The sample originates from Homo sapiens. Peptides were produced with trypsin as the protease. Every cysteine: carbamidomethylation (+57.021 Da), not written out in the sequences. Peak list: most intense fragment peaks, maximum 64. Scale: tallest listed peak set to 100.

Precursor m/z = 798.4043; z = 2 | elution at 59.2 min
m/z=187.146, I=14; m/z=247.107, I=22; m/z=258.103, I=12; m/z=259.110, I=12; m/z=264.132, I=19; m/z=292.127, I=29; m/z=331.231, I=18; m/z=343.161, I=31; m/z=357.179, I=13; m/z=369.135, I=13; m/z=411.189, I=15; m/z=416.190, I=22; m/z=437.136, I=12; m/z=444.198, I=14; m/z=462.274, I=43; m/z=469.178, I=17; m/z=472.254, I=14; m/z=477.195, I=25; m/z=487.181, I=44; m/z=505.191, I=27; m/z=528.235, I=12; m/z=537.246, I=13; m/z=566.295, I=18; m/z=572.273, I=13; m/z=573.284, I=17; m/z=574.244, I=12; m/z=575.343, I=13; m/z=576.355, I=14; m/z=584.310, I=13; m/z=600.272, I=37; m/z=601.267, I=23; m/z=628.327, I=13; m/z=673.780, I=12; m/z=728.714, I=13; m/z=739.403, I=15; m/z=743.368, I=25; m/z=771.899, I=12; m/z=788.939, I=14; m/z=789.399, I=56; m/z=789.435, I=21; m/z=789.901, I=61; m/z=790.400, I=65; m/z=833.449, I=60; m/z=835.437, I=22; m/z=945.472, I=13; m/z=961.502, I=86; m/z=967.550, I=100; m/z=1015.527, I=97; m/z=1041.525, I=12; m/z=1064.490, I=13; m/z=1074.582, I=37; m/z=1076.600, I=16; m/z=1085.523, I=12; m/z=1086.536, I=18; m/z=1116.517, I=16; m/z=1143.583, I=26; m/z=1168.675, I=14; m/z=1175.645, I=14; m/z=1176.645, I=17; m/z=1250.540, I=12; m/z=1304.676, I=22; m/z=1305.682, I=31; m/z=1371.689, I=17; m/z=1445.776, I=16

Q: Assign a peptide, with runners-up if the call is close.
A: QYETLQEELMALK
Confidence: almost certain, 99%

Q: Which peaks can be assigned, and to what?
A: 264.132 [a2]; 292.127 [b2]; 331.231 [y3]; 462.274 [y4]; 472.254 [y8-H2O++]; 505.191 [b4-NH3]; 789.399 [precursor-H2O++]; 789.901 [precursor-NH3++]; 790.400 [precursor-NH3++ M+1]; 833.449 [y7]; 961.502 [y8]; 1074.582 [y9]; 1116.517 [b9-H2O]; 1175.645 [y10]; 1176.645 [y10 M+1]; 1304.676 [y11]; 1305.682 [y11 M+1]

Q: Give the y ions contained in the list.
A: y3, y4, y7, y8, y9, y10 and y11.

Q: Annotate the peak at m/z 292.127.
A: m/z 292.127 = b2; the first 2 residues (QY), charge 1+.

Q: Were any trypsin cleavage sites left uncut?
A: None were missed.